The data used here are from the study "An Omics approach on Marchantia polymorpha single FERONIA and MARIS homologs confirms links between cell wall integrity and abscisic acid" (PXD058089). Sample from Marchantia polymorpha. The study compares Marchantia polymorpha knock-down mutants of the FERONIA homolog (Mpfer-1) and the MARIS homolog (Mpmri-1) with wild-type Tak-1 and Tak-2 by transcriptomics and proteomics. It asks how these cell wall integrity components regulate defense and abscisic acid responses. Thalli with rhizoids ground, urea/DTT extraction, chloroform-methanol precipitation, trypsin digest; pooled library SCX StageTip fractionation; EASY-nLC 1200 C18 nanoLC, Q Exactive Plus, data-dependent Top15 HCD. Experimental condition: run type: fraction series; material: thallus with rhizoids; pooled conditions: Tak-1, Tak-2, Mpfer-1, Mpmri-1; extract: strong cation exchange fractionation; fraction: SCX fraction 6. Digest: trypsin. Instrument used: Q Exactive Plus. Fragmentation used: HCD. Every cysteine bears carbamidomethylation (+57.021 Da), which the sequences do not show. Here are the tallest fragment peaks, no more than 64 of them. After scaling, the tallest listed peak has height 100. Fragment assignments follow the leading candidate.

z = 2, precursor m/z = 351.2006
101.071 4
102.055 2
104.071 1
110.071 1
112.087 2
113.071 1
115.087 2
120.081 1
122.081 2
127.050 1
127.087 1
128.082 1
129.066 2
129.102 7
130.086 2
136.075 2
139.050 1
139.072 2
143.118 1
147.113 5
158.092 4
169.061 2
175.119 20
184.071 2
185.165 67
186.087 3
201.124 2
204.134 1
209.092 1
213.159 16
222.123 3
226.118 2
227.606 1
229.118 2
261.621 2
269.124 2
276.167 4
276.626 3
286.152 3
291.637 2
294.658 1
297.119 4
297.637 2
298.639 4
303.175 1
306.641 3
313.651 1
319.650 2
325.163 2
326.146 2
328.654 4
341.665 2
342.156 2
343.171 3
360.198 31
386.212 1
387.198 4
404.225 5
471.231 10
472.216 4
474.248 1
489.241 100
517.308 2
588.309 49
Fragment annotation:
- 175.12: y1
- 303.18: y3
- 489.24: y5
- 588.31: y6
- 294.66: y6++
- 213.16: b2
- 158.09: y1-NH3
- 286.15: y3-NH3
- 471.23: y5-H2O
- 472.22: y5-NH3
- 185.17: a2
- 101.07: internal-AG-CO
- 129.07: internal-AG
- 112.09: imm R-NH3
Peptide: LVDAAGR
Confidence: tentative, 55%
Other contenders: LVGDAAR (speculative, 10%); something unlisted (speculative, 35%)
Measured neutral mass: 700.387 Da